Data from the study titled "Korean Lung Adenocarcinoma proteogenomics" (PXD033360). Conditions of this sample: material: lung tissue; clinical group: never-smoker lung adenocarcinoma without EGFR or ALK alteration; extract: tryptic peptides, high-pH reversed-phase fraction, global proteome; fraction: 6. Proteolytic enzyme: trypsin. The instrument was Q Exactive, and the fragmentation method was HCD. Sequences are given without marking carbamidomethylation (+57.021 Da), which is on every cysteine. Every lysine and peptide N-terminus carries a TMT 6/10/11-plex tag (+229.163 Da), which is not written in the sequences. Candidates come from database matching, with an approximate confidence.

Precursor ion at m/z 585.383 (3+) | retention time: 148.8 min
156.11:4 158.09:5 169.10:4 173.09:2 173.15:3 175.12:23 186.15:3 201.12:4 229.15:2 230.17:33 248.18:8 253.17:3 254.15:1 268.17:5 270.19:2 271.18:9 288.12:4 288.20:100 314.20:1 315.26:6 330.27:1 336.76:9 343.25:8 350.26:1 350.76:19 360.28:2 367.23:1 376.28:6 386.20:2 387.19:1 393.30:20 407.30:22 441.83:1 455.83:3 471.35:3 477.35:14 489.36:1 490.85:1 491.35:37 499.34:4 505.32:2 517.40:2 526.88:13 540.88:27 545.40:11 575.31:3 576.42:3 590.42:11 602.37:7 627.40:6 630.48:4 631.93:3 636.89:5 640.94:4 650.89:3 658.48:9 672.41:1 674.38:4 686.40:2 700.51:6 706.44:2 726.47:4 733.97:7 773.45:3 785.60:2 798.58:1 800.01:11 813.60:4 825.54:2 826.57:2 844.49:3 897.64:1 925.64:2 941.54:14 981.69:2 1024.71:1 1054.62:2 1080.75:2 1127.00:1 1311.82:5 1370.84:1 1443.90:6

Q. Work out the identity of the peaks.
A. y1 +R (175.12) | y2 +L (288.20) | y5 +TAD (575.31) | y6 +V (674.38) | y7 +V (773.45) | y8 +A (844.49) | y9 +P (941.54) | y10 +L (1054.62) | y11(2+) +K (706.44) | b1 +L (343.25) | b2 +K (700.51) | b2(2+) (350.76) | b3 +L (813.60) | b3(2+) (407.30) | b4(2+) +P (455.83) | b5 +A (981.69) | b5(2+) (491.35) | b6 +V (1080.75) | b6(2+) (540.88) | b7(2+) +V (590.42) | b8(2+) +T (640.94) | b10(2+) +AD (733.97) | y1-17 (158.09) | y2-18 (270.19) | y2-17 (271.18) | y3-17 (386.20) | b8-18(2+) (631.93) | a1 (315.26) | a3 (785.60) | PA internal (169.10) | TA internal (173.09) | VT internal (201.12) | PAV internal (268.17) | TAD internal (288.12) | PAVV internal (367.23) | VTAD internal (387.19) | KL internal (471.35) | whole tag (230.17)

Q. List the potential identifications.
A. LKLPAVVTADLR, 99%
Likely co-fragmented peptide: LGVQVVITDPEK (3+), giving y1 (376.28) | b3 (499.34) | y2 (505.32) | y3 (602.37) | b4 (627.40) | b5 (726.47) | b6 (825.54)